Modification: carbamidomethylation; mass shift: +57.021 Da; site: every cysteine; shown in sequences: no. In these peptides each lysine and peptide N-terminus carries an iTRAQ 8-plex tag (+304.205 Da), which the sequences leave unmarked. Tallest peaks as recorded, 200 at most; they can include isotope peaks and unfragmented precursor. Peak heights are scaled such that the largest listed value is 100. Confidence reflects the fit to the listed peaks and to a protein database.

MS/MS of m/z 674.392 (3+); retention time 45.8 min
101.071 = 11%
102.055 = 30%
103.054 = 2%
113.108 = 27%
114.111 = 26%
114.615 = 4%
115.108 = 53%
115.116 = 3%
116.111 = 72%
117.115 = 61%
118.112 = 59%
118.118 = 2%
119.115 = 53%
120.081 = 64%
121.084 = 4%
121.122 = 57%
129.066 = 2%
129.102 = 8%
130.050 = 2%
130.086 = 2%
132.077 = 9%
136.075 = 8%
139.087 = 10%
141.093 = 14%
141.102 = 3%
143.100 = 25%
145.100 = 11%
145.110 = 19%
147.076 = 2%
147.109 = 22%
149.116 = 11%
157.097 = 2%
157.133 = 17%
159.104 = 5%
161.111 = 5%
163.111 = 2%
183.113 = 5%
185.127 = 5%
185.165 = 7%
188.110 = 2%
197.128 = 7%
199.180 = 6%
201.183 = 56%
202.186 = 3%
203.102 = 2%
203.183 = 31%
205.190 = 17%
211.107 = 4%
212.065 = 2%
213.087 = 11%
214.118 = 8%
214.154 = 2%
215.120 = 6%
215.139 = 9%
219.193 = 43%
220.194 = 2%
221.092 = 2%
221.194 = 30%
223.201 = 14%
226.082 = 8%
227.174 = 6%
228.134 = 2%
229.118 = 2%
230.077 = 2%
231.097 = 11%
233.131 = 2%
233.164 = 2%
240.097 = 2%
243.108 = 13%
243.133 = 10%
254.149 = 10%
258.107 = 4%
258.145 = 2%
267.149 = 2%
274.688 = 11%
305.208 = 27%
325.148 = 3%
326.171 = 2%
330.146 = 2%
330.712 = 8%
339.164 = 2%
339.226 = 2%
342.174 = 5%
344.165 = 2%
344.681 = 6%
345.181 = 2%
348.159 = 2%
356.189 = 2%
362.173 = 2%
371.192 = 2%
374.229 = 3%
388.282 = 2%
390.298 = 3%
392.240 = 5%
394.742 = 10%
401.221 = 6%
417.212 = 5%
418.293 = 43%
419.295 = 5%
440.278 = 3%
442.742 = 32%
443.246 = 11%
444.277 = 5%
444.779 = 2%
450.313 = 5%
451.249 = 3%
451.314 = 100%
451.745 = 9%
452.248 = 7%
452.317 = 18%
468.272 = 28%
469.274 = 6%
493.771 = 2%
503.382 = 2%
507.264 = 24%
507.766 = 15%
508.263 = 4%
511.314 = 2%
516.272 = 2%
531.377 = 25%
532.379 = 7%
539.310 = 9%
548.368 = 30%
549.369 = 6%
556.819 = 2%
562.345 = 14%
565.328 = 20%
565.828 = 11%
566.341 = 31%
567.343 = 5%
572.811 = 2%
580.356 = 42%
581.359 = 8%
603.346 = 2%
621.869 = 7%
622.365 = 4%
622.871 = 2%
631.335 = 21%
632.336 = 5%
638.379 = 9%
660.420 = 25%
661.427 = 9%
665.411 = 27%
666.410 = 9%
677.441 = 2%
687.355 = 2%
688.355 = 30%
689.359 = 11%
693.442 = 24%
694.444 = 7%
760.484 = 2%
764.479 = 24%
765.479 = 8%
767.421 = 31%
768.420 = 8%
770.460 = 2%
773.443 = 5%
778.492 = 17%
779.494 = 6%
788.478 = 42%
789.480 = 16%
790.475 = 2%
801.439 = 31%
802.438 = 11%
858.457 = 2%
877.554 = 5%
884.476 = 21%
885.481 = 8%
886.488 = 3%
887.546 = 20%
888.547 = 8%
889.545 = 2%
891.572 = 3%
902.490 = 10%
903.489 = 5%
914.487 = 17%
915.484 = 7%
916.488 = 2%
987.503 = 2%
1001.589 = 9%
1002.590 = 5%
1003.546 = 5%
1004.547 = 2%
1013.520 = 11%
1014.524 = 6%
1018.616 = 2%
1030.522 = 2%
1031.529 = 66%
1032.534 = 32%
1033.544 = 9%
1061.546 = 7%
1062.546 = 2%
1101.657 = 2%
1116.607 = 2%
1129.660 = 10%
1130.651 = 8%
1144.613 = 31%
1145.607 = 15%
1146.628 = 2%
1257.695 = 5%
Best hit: YYGLTELLALEK - 90%
Calculated monoisotopic mass: 2020.1706 Da
Intensity explained: 44%
Cleavages seen: 11 of 11
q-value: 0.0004
Source protein: Phytase-like domain-containing protein (MAE_59000, B0JJ14)
Observed mass: 2020.154 Da
Ions assigned: immonium E at 102.055; reporter ion at 113.108; reporter ion at 114.111; reporter ion at 115.108; reporter ion at 115.116; reporter ion at 116.111; reporter ion at 117.115; reporter ion at 118.112; reporter ion at 118.118; reporter ion at 119.115; reporter ion at 121.122; immonium Y at 136.075; tag ion at 305.208; y4-NH3²⁺ at 374.229; a1 at 440.278; y1 at 451.314; y1 13C at 452.317; b1 at 468.272; b1 13C at 469.274; y2-H2O at 562.345; y2 at 580.356; y2 13C at 581.359; a2 at 603.346; b2 at 631.335; b2 13C at 632.336; b3 at 688.355; b3 13C at 689.359; y3 at 693.442; y3 13C at 694.444; y4 at 764.479; y4 13C at 765.479; a4 at 773.443; b4 at 801.439; b4 13C at 802.438; y5 at 877.554; b5-H2O at 884.476; b5-H2O 13C at 885.481; b5-H2O 13C2 at 886.488; b5 at 902.490; b5 13C at 903.489; b6-H2O at 1013.520; b6-H2O 13C at 1014.524; b6 at 1031.529; b6 13C at 1032.534; b6 13C2 at 1033.544; b7 at 1144.613; b8 at 1257.695

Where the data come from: Sample: Microcystis aeruginosa. Sample conditions: strain: FACHB-905; material: cells; medium: BG-11 with varied phosphorus; time: 7 days; mixed conditions: phosphorus 5.4 mg/L (2 replicates), 0.054 mg/L (3 replicates), 0 mg/L (3 replicates); fraction: SCX fraction 5. The proteins had been digested by trypsin. Spectra were acquired by HCD fragmentation; the instrument was Q Exactive HF.